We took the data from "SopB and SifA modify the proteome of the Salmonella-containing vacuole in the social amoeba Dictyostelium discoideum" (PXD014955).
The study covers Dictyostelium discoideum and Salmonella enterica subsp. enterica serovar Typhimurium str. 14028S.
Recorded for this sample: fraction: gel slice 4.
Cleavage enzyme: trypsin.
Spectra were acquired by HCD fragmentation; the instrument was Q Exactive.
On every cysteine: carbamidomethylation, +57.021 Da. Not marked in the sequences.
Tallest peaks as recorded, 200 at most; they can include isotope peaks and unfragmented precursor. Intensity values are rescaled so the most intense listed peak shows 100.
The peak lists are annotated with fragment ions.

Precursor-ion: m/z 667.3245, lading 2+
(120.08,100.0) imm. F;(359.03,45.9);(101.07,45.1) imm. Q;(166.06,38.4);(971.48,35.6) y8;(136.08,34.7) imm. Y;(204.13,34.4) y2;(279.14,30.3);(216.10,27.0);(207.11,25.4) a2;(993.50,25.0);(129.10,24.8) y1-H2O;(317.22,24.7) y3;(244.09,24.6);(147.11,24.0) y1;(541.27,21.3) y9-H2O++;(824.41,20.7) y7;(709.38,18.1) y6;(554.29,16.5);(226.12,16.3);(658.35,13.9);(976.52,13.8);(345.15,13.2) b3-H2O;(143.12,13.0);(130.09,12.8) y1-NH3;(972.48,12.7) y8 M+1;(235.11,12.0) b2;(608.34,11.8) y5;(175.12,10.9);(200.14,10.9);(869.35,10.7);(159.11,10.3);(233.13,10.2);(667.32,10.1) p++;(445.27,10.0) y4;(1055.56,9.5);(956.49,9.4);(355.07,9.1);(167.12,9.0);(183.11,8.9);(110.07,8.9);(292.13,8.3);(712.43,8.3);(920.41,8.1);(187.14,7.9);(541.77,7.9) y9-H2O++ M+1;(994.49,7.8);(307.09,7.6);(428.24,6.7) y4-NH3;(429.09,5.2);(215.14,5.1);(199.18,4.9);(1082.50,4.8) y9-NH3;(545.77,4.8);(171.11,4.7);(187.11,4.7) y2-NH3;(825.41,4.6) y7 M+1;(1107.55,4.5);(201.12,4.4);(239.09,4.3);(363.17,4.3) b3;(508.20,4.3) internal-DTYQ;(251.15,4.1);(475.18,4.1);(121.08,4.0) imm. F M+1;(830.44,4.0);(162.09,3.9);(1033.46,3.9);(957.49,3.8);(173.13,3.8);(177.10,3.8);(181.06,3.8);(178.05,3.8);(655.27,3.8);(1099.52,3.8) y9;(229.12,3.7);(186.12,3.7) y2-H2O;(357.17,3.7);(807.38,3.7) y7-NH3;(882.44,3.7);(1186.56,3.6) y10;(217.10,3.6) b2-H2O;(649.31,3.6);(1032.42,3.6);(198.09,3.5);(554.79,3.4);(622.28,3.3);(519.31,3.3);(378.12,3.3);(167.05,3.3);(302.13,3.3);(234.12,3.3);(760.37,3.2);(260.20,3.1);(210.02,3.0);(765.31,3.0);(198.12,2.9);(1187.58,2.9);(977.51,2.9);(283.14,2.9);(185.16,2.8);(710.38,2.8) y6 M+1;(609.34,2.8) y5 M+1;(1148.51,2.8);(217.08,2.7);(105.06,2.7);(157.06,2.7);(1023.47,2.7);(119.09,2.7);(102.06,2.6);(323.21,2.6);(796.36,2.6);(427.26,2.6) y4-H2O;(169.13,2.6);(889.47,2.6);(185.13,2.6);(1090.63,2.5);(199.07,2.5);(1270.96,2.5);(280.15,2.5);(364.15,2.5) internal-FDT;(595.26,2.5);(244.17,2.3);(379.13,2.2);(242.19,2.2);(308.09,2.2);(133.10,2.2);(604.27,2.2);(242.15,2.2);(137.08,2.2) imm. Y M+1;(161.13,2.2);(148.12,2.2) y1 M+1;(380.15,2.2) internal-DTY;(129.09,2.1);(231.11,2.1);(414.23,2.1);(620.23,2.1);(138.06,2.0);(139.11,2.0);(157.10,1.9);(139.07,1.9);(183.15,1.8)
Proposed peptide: FSQFDTYQLGK
ID confidence: 0.99
Not ruled out: none
Chemical formula: C62H88N14O19; Precursor mass error: -0.4 ppm; Organism: Dictyostelium discoideum; Precursor neutral mass: 1332.634 Da